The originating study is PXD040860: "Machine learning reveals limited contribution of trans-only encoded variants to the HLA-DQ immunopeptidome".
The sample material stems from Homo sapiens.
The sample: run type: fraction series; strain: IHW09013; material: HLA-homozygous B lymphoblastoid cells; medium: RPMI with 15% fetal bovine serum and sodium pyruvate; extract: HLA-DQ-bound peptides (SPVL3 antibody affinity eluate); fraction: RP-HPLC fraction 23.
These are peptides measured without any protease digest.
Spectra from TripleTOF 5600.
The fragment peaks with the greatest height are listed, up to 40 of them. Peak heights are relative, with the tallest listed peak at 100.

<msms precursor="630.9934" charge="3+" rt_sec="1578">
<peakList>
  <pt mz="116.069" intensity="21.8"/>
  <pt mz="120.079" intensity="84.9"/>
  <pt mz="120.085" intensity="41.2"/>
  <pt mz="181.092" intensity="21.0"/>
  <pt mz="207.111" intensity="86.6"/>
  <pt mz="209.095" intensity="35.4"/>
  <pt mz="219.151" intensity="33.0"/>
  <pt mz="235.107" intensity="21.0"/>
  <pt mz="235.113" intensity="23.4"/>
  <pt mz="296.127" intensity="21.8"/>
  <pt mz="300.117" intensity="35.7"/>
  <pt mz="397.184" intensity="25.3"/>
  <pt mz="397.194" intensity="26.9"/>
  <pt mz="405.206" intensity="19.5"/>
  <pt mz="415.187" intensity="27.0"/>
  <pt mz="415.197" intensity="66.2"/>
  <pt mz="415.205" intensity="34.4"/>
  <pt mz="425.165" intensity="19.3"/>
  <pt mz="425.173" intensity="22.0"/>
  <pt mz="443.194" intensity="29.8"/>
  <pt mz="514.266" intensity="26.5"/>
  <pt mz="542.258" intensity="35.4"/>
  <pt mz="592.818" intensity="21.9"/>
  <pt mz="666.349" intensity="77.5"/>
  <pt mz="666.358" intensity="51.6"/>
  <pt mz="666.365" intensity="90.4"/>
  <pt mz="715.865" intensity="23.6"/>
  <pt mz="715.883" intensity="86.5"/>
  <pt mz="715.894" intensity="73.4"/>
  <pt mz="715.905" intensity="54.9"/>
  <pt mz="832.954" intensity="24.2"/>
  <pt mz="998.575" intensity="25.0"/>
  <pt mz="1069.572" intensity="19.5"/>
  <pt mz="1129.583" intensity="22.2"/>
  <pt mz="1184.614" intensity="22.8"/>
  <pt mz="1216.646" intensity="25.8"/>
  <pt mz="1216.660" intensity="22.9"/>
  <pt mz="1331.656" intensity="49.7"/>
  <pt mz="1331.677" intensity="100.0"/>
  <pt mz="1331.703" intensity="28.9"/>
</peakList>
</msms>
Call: EPSFVFADVIRKSPDSP
Confidence in the match: 90%
Alternative assignments: none in contention
Modified residues: none
Molecular formula: C86H131N21O27
Theoretical neutral mass: 1889.9523 Da
Mass error: +3.2 ppm
Share of listed intensity explained: 35%
Cleavages seen: 6 of 16
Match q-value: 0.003
From protein: Semaphorin-4D (SEMA4D, Q92854)
Peaks accounted for: 116.07 y1, 120.08 immonium F, 209.10 b2-H2O, 296.13 b3-H2O, 300.12 y3-H2O, 415.19 y4, 443.19 b4-H2O, 542.26 b5-H2O, 592.82 y11(2+), 666.35 y12(2+), 715.88 y13(2+), 998.58 y9, 1184.61 y11, 1331.70 y12